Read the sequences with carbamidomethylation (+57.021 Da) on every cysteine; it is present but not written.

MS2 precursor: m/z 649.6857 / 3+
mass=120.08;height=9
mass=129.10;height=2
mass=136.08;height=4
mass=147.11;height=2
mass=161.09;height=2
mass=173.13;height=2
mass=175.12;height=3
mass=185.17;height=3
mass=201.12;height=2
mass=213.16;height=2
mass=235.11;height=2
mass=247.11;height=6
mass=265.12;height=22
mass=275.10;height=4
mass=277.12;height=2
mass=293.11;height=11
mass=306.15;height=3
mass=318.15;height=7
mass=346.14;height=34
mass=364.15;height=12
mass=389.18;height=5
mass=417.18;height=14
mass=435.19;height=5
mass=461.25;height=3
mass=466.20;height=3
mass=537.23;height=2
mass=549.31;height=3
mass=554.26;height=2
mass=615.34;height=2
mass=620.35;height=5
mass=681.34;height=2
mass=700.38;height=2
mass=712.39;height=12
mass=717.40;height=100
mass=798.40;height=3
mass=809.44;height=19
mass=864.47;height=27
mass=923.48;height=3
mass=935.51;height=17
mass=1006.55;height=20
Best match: VLQNDIDLLNPPPELEK (prob. 0.90)
Molecular formula: C87H143N21O29
Share of listed intensity explained: 18%
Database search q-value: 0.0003
Protein match: 40S ribosomal protein S27 (LOC100839931, I1I9P8)
Protein's organism: Brachypodium distachyon
Neutral mass: 1946.035 Da
Residues the ladder does not order: V1-L2, Q3-D7, P13-E16
Assignments:
129.10: y1-H2O
147.11: y1
185.17: a2
213.16: b2
615.34: y5
712.39: y6
798.40: b7
809.44: y7
923.48: y8
1006.55: b9-H2O

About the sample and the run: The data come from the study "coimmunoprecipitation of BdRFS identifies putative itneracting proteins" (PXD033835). The sample under study is from Brachypodium distachyon. The study looks for proteins that interact with the Brachypodium distachyon Regulator of Stress and Flowering protein (BdRFS) in healthy leaf tissue. An N-terminally His-SUMO-tagged BdRFS, truncated by its first 45 residues to make it soluble, was used as bait for co-immunoprecipitation, and the eluted proteins were identified by LC-MS/MS. Sample details: material: leaf; health: healthy; extract: co-immunoprecipitation eluate, in-gel trypsin digest. The digestion used trypsin. Tandem mass spectra were obtained on Q Exactive HF. Fragment m/z values are singly charged equivalents where a charge could be assigned, and as recorded otherwise.